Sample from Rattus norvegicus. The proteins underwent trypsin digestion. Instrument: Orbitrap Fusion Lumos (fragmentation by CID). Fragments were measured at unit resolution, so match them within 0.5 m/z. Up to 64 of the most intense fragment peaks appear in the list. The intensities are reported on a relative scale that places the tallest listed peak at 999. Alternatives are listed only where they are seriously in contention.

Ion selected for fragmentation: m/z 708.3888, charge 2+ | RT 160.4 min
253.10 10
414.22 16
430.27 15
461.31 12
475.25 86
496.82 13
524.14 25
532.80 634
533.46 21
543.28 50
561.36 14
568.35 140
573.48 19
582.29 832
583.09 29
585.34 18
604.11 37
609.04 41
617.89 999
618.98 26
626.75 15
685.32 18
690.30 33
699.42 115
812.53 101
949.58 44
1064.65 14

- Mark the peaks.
  y_2 +AY at 253.10; b_3 +[+229.1629]-IIE at 585.34; b_5 +NL at 812.53; b_6 +H at 949.58; b_6(2+) at 475.25; b_7 +D at 1064.65; b_7(2+) at 532.80; b_8(2+) +V at 582.29; b_9(2+) +A at 617.89; b_3-NH3 at 568.35; b_9-H2O(2+) at 609.04

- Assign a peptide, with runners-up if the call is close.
  [+229.1629]-IIENLHDVAY
Match confidence: 99%
Next best: -

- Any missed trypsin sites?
  Count: 0.

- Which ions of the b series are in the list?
  b3, b5, b6, b7, b8 and b9.